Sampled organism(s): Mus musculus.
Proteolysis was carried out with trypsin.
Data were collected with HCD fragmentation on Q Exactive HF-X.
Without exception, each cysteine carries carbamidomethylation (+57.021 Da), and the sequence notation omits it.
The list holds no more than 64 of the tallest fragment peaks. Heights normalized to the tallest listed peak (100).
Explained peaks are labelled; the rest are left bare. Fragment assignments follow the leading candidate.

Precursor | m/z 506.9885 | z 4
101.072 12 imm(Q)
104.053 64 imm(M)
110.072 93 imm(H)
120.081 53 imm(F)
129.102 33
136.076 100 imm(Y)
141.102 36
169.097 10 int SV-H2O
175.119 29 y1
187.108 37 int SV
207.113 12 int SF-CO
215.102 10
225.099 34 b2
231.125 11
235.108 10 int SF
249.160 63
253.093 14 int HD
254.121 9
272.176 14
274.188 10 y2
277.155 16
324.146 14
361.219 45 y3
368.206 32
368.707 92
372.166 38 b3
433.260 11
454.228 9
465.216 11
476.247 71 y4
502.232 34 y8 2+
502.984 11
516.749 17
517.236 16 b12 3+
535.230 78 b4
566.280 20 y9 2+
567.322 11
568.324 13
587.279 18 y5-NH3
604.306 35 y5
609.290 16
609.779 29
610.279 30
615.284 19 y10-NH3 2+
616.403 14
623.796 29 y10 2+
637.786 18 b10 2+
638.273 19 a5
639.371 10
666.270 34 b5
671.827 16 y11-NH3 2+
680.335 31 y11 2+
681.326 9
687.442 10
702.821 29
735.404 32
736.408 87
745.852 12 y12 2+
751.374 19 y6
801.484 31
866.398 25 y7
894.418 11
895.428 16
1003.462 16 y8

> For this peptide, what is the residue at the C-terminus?
Arginine, written R.

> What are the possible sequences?
HSFYMLDKHDFQDSVR
Estimated confidence: confident

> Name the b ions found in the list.
b2, b3, b4, b5, b10 and b12.